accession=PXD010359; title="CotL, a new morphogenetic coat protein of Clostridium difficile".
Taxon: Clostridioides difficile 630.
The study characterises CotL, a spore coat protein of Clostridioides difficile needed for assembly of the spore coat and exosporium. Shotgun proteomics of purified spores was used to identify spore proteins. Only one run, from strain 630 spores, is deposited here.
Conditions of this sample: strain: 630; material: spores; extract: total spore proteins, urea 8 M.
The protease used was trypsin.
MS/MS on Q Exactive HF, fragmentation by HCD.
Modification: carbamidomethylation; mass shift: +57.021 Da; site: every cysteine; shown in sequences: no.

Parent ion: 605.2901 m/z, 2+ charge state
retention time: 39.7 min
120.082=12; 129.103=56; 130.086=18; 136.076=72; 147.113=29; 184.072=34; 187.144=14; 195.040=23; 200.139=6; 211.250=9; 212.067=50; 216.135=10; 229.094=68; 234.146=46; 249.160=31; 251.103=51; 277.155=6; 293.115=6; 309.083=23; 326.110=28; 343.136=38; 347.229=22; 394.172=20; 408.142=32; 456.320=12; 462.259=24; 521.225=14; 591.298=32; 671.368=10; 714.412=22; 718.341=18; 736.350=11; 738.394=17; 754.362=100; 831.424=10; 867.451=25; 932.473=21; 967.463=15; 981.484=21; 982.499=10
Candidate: NNNIYEDISK 99%
Mods: none | Chemical formula: C51H80N14O20 | Precursor mass error: -1.4 ppm | Share of listed intensity explained: 69% | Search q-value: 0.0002 | Organism: Clostridioides difficile | Residues whose order the peaks leave open: none
Assigned peaks:
| m/z | ion |
|---|---|
| 147.113 | y1 |
| 234.146 | y2 |
| 347.229 | y3 |
| 462.259 | y4 |
| 591.298 | y5 |
| 754.362 | y6 |
| 867.451 | y7 |
| 981.484 | y8 |
| 229.094 | b2 |
| 343.136 | b3 |
| 129.103 | y1-H2O |
| 130.086 | y1-NH3 |
| 216.135 | y2-H2O |
| 736.350 | y6-H2O |
| 212.067 | b2-NH3 |
| 326.110 | b3-NH3 |
| 249.160 | int IY-CO |
| 277.155 | int IY |
| 293.115 | int YE |
| 408.142 | int YED |
| 521.225 | int IYED |
| 136.076 | immonium Y |